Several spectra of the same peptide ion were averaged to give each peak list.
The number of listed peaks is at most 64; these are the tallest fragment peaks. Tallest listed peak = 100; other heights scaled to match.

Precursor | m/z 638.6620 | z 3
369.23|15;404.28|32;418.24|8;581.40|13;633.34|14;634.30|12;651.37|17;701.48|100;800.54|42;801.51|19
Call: Q[Gln->pyro-Glu]QQSTLN[Deamidated]GSWVALLQTR (confidence 60%)
Ion assignments: 404.28 = y3; 701.48 = y6; 800.54 = y7; 651.37 = b6-H2O; 801.51 = y7 isotope

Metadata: In terms of species, the sample is from Escherichia coli. For these spectra the fragmentation method was HCD. The fragment scans are low resolution (about ±0.5 m/z).